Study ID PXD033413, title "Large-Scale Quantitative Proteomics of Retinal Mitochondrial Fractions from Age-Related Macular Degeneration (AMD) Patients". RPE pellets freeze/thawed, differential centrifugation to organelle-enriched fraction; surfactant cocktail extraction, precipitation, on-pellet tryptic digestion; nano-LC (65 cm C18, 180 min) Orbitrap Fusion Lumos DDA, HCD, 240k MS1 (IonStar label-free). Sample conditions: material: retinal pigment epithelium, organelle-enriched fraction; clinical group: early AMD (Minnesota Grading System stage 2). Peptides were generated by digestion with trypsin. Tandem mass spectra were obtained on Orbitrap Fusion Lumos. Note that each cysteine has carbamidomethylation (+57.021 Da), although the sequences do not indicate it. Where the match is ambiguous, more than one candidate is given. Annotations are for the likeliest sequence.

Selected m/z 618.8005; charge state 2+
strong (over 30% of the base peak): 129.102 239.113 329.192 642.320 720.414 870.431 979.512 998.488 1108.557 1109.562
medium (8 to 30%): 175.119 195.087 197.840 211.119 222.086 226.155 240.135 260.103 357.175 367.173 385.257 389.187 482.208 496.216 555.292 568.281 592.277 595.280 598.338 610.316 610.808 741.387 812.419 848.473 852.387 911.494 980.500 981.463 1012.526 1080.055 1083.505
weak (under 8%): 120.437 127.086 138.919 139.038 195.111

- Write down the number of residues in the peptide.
  11 residues.

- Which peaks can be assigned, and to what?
  y1 = 175.119 | y3 = 329.192 | y6 = 642.320 | y7 = 741.387 | y8 = 870.431 | y9 = 998.488 | y10^2 = 568.281 | b2 = 239.113 | b3 = 367.173 | b4 = 496.216 | b5 = 595.280 | y9-NH3 = 981.463 | a2 = 211.119 | internal QEV = 357.175

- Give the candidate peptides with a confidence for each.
  THQEVPSEPGR
How sure: 99%

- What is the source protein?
  Integrin beta-4 (ITGB4, P16144), residues 1215 to 1225.

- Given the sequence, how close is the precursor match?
  From the calculated m/z, 618.8020, an error of -2.4 ppm follows.

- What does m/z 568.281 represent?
  The peak at m/z 568.281 is the ion y10^2, which here means the last 10 residues (HQEVPSEPGR), charge 2+.